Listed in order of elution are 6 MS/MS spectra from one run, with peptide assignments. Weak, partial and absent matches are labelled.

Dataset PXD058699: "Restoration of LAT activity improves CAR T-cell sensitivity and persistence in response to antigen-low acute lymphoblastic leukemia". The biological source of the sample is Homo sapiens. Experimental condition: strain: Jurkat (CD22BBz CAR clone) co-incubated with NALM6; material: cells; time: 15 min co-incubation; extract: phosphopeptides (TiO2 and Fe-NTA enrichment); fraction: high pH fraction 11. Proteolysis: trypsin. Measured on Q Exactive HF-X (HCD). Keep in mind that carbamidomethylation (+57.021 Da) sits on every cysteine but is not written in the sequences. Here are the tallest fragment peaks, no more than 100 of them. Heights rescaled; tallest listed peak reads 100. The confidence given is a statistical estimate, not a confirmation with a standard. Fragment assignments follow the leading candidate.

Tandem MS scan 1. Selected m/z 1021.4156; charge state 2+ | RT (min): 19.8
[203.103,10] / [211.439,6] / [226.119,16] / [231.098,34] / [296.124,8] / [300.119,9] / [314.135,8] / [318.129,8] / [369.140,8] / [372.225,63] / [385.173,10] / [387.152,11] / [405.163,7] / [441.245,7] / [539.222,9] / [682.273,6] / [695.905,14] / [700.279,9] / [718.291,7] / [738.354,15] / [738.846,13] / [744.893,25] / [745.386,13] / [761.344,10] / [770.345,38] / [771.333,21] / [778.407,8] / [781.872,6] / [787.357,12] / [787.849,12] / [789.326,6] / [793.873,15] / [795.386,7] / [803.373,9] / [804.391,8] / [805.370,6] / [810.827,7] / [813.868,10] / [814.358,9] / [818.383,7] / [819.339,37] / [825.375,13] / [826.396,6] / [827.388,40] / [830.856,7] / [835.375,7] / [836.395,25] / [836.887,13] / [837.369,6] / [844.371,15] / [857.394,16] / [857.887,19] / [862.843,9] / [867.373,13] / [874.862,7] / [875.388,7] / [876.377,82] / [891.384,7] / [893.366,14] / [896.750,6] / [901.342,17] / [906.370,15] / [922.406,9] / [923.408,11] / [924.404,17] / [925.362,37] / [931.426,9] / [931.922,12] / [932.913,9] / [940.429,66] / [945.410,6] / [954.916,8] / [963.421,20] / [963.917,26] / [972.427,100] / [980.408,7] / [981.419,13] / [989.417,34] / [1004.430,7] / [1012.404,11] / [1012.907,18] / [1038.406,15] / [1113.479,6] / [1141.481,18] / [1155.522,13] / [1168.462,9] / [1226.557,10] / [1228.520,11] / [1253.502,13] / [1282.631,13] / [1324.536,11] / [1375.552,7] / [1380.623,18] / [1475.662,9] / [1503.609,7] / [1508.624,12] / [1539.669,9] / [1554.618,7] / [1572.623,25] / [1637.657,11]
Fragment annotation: 372.225: y3 +PQK; 539.222: y4 +S[+79.9663]; 901.342: y7 +SM[+15.9949]Q; 1038.406: y8 +H; 1253.502: y10 +SQ; 1324.536: y11 +A; 1637.657: y14 +PSE; 819.339: y14++; 862.843: y15++ +S; 906.370: y16++ +S; 231.098: b2 +TE; 318.129: b3 +S; 405.163: b4 +S; 718.291: b7 +PSE; 789.326: b8 +A; 1004.430: b10 +SQ; 1141.481: b11 +H; 1228.520: b12 +S; 1375.552: b13 +M[+15.9949]; 1503.609: b14 +Q; 441.245: y4-H3PO4; 803.373: y7-H3PO4; 940.429: y8-H3PO4; 1155.522: y10-H3PO4; 1226.557: y11-H3PO4; 1539.669: y14-H3PO4; 770.345: y14-H3PO4++; 810.827: y14-NH3++; 813.868: y15-H3PO4++; 830.856: y15-CH4SO++; 857.394: y16-H3PO4++; 300.119: b3-H2O; 387.152: b4-H2O; 700.279: b7-H2O; 1572.623: b15-H3PO4; 203.103: a2; 1113.479: a11; 972.427: precursor-H3PO4++; 989.417: precursor-CH4SO++; 1012.404: precursor-H2O++; 1012.907: precursor-NH3++; 226.119: internal PQ; 296.124: internal PSE-H2O; 314.135: internal PSE; 385.173: internal PSEA
Putative peptide: TESSPSEASQHSM[+15.9949]QS[+79.9663]PQK
Certainty: 99%
Cleavages seen: 11 of 17
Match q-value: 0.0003

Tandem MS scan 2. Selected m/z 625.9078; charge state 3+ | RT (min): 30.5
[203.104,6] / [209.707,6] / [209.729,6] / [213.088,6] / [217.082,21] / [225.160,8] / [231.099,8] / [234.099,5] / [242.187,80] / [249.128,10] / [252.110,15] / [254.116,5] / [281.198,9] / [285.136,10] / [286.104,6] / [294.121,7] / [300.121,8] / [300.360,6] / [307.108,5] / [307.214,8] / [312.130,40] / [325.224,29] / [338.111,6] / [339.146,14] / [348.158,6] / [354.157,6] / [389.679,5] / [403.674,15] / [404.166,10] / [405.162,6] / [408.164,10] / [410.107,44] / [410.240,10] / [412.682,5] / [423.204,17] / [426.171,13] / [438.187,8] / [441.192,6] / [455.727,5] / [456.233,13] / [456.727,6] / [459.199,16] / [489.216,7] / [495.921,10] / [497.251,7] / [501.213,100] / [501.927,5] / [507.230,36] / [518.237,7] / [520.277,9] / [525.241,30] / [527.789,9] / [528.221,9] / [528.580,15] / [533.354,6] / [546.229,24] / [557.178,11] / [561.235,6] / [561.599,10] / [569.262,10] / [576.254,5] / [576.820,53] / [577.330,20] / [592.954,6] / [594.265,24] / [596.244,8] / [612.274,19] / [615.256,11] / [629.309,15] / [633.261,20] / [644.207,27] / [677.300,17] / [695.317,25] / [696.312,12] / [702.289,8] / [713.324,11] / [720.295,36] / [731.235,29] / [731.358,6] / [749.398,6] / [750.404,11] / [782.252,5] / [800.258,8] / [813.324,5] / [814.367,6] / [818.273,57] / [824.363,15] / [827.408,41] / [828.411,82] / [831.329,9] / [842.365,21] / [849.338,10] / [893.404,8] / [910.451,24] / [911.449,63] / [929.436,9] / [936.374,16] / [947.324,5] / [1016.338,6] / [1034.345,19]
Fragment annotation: 410.107: y3 +HSS[+79.9663]; 557.178: y4 +F; 644.207: y5 +S; 731.235: y6 +S; 818.273: y7 +S; 947.324: y8 +E; 1034.345: y9 +S; 252.110: b3 +GGH; 339.146: b4 +S; 426.171: b5 +S; 525.241: b6 +V; 612.274: b7 +S; 713.324: b8 +T; 842.365: b9 +E; 312.130: y3-H3PO4; 459.199: y4-H3PO4; 546.229: y5-H3PO4; 633.261: y6-H3PO4; 720.295: y7-H3PO4; 800.258: y7-H2O; 849.338: y8-H3PO4; 936.374: y9-H3PO4; 1016.338: y9-H2O; 234.099: b3-H2O; 408.164: b5-H2O; 507.230: b6-H2O; 254.116: b6-H2O++; 594.265: b7-H2O; 695.317: b8-H2O; 348.158: b8-H2O++; 824.363: b9-H2O; 412.682: b9-H2O++; 814.367: a9; 405.162: internal STES
Putative peptide: GGHSSVSTESESSSFHSS[+79.9663]
Certainty: 95%
Cleavages seen: 13 of 17

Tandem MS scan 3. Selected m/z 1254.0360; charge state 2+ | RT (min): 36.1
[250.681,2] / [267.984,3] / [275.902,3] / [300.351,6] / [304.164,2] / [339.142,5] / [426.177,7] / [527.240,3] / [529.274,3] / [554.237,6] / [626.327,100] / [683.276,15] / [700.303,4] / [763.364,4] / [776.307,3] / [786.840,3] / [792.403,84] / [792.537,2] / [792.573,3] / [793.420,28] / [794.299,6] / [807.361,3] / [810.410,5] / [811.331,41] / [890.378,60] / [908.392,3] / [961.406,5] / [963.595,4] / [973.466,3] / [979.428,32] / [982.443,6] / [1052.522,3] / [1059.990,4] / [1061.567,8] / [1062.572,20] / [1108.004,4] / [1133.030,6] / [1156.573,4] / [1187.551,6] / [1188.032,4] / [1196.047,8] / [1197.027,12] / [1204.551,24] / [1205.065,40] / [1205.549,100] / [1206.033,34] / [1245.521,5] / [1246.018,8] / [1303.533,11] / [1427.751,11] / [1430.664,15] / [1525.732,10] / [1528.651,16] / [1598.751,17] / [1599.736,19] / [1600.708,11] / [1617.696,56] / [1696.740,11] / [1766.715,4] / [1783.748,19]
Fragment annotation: 304.164: y2 +ER; 529.274: y4 +PQ; 626.327: y5 +P; 890.378: y7 +PS[+79.9663]; 1303.533: y12; 1528.651: y14 +PQ; 1696.740: y16 +PA; 339.142: b4; 426.177: b5 +S; 554.237: b6 +Q; 683.276: b7 +E; 811.331: b8 +Q; 908.392: b9 +P; 979.428: b10 +A; 1204.551: b12 +PQ; 1617.696: b17; 776.307: y6-NH3; 792.403: y7-H3PO4; 1205.549: y12-H3PO4; 1430.664: y14-H3PO4; 1598.751: y16-H3PO4; 1133.030: y22-H3PO4++; 794.299: b8-NH3; 961.406: b10-H2O; 1783.748: b19-H3PO4; 1205.065: precursor-H3PO4++; 1245.521: precursor-NH3++; 1246.018: precursor-NH3++ isotope
Putative peptide: GSGHSQEQPAPQPSGGDPS[+79.9663]PPQER
Certainty: 99%
Cleavages seen: 12 of 23
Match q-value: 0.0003

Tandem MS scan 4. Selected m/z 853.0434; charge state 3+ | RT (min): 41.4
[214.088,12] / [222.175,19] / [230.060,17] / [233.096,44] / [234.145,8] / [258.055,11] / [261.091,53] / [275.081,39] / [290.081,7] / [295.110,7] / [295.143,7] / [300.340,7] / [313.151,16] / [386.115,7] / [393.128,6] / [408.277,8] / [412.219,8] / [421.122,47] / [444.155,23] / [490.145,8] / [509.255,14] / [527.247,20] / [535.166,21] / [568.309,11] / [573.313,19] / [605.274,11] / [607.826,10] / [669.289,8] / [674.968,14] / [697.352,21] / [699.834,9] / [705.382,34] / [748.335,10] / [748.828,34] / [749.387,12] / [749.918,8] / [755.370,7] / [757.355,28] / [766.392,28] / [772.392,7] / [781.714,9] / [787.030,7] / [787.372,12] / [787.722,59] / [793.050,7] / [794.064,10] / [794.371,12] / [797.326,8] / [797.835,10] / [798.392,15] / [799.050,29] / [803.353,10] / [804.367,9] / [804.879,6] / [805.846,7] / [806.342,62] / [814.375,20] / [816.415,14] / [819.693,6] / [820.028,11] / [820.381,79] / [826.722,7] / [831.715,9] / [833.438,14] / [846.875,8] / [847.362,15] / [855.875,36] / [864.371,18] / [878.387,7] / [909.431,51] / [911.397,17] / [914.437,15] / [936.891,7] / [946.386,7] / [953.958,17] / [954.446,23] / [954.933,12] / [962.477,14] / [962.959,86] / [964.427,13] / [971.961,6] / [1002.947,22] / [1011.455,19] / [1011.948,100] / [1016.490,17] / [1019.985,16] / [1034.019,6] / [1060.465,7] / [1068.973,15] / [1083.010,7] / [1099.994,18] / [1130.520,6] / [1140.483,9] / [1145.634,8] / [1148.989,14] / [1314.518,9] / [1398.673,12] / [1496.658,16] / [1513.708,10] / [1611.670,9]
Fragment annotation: 234.145: y2 +SK; 509.255: y5 +STS; 705.382: y7 +PV; 833.438: y8 +Q; 1145.634: y11 +PSK; 573.313: y11++; 798.392: y15++; 295.110: b2 +FM[+15.9949]; 816.415: y8-NH3; 607.826: y12-H3PO4++; 697.352: y13-H2O++; 749.387: y15-H3PO4++; 954.446: y18-H3PO4++; 1083.010: y20-H3PO4++; 864.371: b7-H3PO4; 1314.518: b11-H3PO4; 820.381: precursor-H3PO4+++; 847.362: precursor-NH3+++
Putative peptide: FM[+15.9949]EQSRS[+79.9663]PSVS[+79.9663]PSKQPVSTSSK
Certainty: 70%
Close rivals: FM[+15.9949]EQS[+79.9663]RSPSVS[+79.9663]PSKQPVSTSSK (confidence 15%); another sequence or form (confidence 15%)
The doubt is over which residue is modified.

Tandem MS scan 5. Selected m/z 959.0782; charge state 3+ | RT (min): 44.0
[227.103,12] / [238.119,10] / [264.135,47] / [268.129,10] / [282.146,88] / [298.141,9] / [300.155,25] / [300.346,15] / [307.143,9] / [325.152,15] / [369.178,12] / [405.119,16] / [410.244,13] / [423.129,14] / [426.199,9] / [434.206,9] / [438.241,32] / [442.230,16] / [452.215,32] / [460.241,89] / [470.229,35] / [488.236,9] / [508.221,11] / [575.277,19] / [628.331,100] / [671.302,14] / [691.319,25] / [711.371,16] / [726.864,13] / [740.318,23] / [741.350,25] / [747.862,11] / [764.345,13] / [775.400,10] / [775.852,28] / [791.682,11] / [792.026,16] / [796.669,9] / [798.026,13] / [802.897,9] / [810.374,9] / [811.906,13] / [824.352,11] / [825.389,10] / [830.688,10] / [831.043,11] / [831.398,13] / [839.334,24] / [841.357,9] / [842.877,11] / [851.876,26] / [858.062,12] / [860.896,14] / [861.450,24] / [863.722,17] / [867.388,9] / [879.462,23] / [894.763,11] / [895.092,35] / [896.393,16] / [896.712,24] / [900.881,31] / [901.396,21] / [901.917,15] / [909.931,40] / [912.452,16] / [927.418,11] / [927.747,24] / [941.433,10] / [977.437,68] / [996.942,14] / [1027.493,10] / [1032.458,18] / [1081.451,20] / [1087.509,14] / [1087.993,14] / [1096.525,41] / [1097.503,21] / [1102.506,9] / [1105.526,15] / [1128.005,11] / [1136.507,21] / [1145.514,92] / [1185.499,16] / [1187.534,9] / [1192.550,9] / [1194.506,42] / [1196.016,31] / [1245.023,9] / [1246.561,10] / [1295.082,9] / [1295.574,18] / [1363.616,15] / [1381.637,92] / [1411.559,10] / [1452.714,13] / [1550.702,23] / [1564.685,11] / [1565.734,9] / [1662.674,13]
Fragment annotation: 460.241: y4; 628.331: y6 +PA; 977.437: y9 +PAT[+79.9663]; 1105.526: y10 +K; 1550.702: y14; 775.852: y14++; 1081.451: y20++; 1194.506: y22++ +PE; 1245.023: y23++ +T; 488.236: b5; 442.230: y4-H2O; 711.371: y7-H3PO4; 879.462: y9-H3PO4; 1452.714: y14-H3PO4; 726.864: y14-H3PO4++; 867.388: y16-H3PO4++; 996.942: y19-H3PO4++; 1032.458: y20-H3PO4++; 1145.514: y22-H3PO4++; 1185.499: y22-H2O++; 1246.561: y24-H3PO4++; 1295.082: y25-H3PO4++; 268.129: b3-H2O; 369.178: b4-H2O; 470.229: b5-H2O; 282.146: internal PTT-H2O; 298.141: internal PEA; 300.155: internal PTT; 1295.574: y25-H3PO4++ isotope
Putative peptide: TSPTTPEASATNS[+79.9663]PCTSKPAT[+79.9663]PAPSEK
Certainty: 95%
Cleavages seen: 8 of 26

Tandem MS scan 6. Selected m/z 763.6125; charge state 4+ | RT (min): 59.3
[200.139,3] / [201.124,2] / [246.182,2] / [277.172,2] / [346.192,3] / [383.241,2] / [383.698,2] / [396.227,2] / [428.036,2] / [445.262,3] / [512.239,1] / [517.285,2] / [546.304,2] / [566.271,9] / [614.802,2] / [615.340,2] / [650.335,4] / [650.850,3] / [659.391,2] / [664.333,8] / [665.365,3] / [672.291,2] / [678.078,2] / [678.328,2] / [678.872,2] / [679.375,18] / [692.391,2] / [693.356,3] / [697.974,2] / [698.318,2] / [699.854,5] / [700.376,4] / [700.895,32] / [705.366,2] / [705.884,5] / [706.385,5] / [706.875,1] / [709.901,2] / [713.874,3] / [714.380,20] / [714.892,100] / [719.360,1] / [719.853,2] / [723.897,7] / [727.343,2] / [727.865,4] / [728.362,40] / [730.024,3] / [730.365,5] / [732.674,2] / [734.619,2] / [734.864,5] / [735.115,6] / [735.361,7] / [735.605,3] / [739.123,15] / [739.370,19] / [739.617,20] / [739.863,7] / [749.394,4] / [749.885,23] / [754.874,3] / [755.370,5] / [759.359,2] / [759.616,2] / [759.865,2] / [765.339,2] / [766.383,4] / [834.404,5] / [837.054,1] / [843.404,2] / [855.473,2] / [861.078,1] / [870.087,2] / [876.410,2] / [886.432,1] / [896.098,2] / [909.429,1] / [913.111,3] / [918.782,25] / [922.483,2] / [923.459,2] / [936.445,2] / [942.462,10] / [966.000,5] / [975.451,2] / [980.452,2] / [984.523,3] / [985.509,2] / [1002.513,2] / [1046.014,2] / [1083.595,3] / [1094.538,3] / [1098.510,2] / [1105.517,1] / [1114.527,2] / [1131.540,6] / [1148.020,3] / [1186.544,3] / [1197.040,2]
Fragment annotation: 246.182: y2 +VK; 383.241: y3 +H; 546.304: y4 +Y; 659.391: y5 +I; 706.875: y12++; 922.483: y16++; 966.000: y17++ +S; 1046.014: y18++ +C; 1094.538: y19++ +P; 730.024: y19+++; 200.139: b2 +KA; 765.339: b20+++; 1197.040: b21++ +V; 855.473: y7-H2O; 984.523: y8-H2O; 985.509: y8-NH3; 766.383: b7-H3PO4; 383.698: b7-H3PO4++; 512.239: b9-H3PO4++; 1098.510: b20-H3PO4++; 739.123: precursor-H3PO4++++; 759.359: precursor-NH3++++; 730.365: y19+++ isotope; 739.370: precursor-H3PO4++++ isotope; 739.617: precursor-H3PO4++++ 2nd isotope; 739.863: precursor-H3PO4++++ 3rd isotope; 759.616: precursor-NH3++++ isotope; 759.865: precursor-NH3++++ 2nd isotope
Putative peptide: KAPS[+79.9663]RDEPCSSTSRPALEEDVIYHVK
Certainty: 90%
Cleavages seen: 11 of 25
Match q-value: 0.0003